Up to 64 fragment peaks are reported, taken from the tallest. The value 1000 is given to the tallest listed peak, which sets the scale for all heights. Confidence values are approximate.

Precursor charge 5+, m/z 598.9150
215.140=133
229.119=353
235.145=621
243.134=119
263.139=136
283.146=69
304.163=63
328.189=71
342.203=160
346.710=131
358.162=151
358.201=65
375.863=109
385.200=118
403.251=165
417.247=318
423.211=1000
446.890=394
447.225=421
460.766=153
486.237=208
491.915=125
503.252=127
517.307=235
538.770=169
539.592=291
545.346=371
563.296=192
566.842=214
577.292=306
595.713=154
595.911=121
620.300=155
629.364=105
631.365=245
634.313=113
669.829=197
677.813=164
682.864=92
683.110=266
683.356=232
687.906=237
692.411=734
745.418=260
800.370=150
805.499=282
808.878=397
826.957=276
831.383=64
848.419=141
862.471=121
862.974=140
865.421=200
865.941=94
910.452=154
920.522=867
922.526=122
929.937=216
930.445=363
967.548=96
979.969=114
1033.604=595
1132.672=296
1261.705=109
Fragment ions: 304.163 [y2 +ER] | 417.247 [y3 +I] | 545.346 [y4 +K] | 692.411 [y5 +F] | 346.710 [y5^2+] | 805.499 [y6 +I] | 403.251 [y6^2+] | 920.522 [y7 +D] | 460.766 [y7^2+] | 1033.604 [y8 +I] | 517.307 [y8^2+] | 1132.672 [y9 +V] | 566.842 [y9^2+] | 1261.705 [y10 +E] | 631.365 [y10^2+] | 687.906 [y11^2+ +L] | 745.418 [y12^2+ +D] | 826.957 [y13^2+ +Y] | 862.471 [y14^2+ +A] | 263.139 [b2 +YV] | 577.292 [b10^2+] | 385.200 [b10^3+] | 634.313 [b11^2+ +N] | 423.211 [b11^3+] | 669.829 [b12^2+ +A] | 446.890 [b12^3+] | 808.878 [b14^2+ +YD] | 539.592 [b14^3+] | 865.421 [b15^2+ +L] | 929.937 [b16^2+ +E] | 620.300 [b16^3+] | 800.370 [b14-NH3^2+] | 235.145 [a2] | 215.140 [int. LE-CO] | 229.119 [int. DL] | 243.134 [int. LE] | 328.189 [int. VID] | 342.203 [int. LEV] | 358.162 [int. DLE] | 447.225 [b12^3+ 13C] | 862.974 [y14^2+ 13C] | 930.445 [b16^2+ 13C]
Sequence: YVKNTHATTHNAYDLEVIDIFKIER
Chance of being right: 0.99
Not ruled out: nothing close
Modifications: none
Elemental formula: C135H208N36O41
Calculated monoisotopic mass: 2989.5298 Da
Precursor error: +3.0 ppm
Backbone bonds with an ion: 15 of 24
Protein: Poly [ADP-ribose] polymerase 1 (PARP1, P09874)
Location: 817-841
Order not shown by the fragments: Y1-V2, K3-H10, E24-R25

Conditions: The material is from Homo sapiens. Experimental condition: treatment: SP1 motif DNA; method: label-free; reduction/alkylation: TCEP and MMTS. The enzyme used for digestion was trypsin. Fragmentation method: HCD.